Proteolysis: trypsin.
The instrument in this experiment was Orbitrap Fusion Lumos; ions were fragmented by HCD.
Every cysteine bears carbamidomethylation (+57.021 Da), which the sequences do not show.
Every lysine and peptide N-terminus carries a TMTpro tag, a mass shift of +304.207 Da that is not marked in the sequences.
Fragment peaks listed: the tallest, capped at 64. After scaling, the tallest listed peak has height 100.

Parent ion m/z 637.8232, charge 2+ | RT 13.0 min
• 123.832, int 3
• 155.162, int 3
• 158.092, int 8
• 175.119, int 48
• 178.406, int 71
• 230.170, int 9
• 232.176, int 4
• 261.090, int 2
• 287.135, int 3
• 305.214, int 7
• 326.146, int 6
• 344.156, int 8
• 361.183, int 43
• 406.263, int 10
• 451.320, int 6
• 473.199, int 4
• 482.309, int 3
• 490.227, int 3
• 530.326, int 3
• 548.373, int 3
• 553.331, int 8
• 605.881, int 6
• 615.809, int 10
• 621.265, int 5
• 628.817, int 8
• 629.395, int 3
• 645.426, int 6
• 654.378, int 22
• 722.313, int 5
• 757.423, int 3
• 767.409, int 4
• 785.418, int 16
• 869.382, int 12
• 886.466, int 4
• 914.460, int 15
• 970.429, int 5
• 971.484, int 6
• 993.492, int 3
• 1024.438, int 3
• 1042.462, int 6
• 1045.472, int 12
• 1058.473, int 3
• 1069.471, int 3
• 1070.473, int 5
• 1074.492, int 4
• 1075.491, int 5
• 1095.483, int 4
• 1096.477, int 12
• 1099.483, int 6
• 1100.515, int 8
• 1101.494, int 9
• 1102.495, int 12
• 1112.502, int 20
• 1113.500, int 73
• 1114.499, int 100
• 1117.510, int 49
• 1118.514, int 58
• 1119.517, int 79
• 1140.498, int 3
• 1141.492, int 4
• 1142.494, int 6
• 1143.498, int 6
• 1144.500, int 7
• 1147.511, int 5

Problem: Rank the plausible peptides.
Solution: TFTMEGER
Posterior probability: 0.99
Runners-up: nothing close

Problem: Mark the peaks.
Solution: 158.09 = y1-NH3; 175.12 = y1; 287.14 = y2-NH3; 305.21 = tag ion; 344.16 = y3-NH3; 361.18 = y3; 406.26 = b1; 473.20 = y4-NH3; 490.23 = y4; 553.33 = b2; 621.27 = y5; 628.82 = parent-H2O^2+; 654.38 = b3; 722.31 = y6; 757.42 = a4; 767.41 = b4-H2O; 785.42 = b4; 869.38 = y7; 886.47 = a5; 914.46 = b5; 971.48 = b6; 1100.52 = b7

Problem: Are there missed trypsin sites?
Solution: No site was missed.

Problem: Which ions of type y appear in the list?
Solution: y1, y3, y4, y5, y6 and y7.